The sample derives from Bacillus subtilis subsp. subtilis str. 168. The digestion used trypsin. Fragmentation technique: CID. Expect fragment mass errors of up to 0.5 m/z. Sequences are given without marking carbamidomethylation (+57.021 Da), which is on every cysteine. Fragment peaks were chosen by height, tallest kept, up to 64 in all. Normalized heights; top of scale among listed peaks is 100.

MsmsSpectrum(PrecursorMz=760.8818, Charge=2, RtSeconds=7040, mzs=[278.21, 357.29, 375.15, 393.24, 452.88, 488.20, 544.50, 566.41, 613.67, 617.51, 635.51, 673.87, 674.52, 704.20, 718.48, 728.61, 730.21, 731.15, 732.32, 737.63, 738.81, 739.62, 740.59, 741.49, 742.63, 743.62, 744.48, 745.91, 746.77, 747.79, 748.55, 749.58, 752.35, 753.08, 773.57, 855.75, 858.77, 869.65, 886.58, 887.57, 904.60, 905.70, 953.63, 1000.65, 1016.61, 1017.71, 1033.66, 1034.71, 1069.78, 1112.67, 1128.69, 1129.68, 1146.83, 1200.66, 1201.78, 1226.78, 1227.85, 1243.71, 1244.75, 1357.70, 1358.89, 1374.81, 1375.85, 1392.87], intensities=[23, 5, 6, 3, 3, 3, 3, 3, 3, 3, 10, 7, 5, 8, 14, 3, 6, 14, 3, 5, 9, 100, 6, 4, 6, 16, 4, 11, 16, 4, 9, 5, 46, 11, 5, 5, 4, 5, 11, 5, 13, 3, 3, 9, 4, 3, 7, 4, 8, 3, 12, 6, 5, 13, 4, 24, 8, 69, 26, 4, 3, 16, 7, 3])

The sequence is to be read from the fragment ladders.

Precursor m/z 760.8818 at 2+ works out to 1519.749 Da neutral mass.

y ladder from the C-terminus, baseline water + proton = 19.018:
y2 278.21: +259.19 = a gap, perhaps C(+57.02) + V, or K/Q + M
y3 393.24: +115.03 = D
y5 635.51: +242.27 = a gap, perhaps E + L/I, or K/Q + N
y6 748.55: +113.04 = L/I
y7 904.60: +156.05 = R
y8 1033.66: +129.06 = E
y9 1146.83: +113.17 = L/I
MH+ minus the last y ion: 373.93 = an unresolved gap

b series (read from the N-terminus; start 1.007, a proton):
b? 617.51: +616.50 = an unresolved gap
b? 773.57: +156.06 = R
b? 886.58: +113.01 = L/I
b? 1000.65: +114.07 = N
b? 1128.69: +128.04 = K/Q
b? 1243.71: +115.02 = D
b? 1374.81: +131.10 = M
Difference between MH+ less water and the last b ion: 127.94 = K/Q

So far the sequence reads <373.93>LERLN(K/Q)DM(K/Q), with masses in place of the unread parts. Any L could be I.

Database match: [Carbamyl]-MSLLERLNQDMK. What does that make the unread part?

373.93: [Carbamyl]-MSL, 374.162 by calculation
Peptide mass: 1519.749 Da (calculated).

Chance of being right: 90%
Peak identities: b10 = 1243.71, precursor-H2O++ = 752.35, b10 iso1 = 1244.75, b10-NH3 = 1226.78, y2 = 278.21, b11 = 1374.81, y7 = 904.60, b9 = 1128.69, b7 = 886.58, y5 = 635.51, y6 = 748.55, b8 = 1000.65, b10-NH3 iso1 = 1227.85, y8 = 1033.66, b11 iso1 = 1375.85, y9 = 1146.83, y6 iso1 = 749.58, b7-NH3 = 869.65, b3-H2O = 357.29, b6 = 773.57, y8-NH3 = 1016.61, y8 iso1 = 1034.71, b11-NH3 = 1357.70, b5 = 617.51, y3 = 393.24, y8-NH3 iso1 = 1017.71, b11-NH3 iso1 = 1358.89, y7 iso1 = 905.70, y7++ = 452.88